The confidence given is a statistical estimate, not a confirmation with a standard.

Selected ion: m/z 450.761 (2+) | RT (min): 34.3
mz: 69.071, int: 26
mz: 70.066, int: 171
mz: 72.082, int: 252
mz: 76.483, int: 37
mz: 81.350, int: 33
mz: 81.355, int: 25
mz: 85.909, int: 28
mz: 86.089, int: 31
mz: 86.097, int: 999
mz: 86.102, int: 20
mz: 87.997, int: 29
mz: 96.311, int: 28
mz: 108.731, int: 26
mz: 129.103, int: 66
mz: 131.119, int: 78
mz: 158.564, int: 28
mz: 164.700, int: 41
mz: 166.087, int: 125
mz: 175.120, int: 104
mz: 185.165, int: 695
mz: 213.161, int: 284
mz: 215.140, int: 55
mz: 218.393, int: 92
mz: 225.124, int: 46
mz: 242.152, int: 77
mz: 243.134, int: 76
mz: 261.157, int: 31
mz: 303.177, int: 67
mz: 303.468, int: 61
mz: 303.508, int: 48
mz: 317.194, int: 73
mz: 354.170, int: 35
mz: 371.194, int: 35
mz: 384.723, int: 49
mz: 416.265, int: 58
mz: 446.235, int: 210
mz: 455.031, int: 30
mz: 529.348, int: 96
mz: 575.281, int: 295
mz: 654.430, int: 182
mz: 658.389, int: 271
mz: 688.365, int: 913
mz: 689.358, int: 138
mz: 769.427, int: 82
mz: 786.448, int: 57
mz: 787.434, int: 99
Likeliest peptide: LVLEEAAR
Confidence: 0.99
Theoretical neutral mass: 899.5076 Da | Explained intensity: 66% | Bond coverage: 6 of 7 | Protein match: T-complex protein 1 subunit delta (CCT4, Q9VK69) | Residues: 389-396 | Protein's organism: Drosophila melanogaster | Observed mass: 899.507 Da
Peak labels: 72.082 (imm. V) | 86.097 (imm. L/I) | 175.120 (y1) | 185.165 (a2) | 213.161 (b2) | 215.140 (internal LE-CO) | 225.124 (internal LE-H2O) | 243.134 (internal LE) | 317.194 (y3) | 446.235 (y4) | 575.281 (y5) | 688.365 (y6) | 769.427 (y7-H2O) | 787.434 (y7)
Probable second peptide in the scan: IQELLQR/2 at m/z 450.27, with 242.152 (b2) | 303.177 (y2) | 371.194 (b3) | 416.265 (y3) | 529.348 (y4) | 658.389 (y5) | 786.448 (y6)

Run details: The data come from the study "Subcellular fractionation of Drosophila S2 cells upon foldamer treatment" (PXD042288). The sample is from Drosophila melanogaster. Sample conditions: material: cultured cells; medium: Schneider's Drosophila medium; time: 48 h. Protease used: trypsin. Fragmentation was carried out by HCD, with Q Exactive HF as the instrument.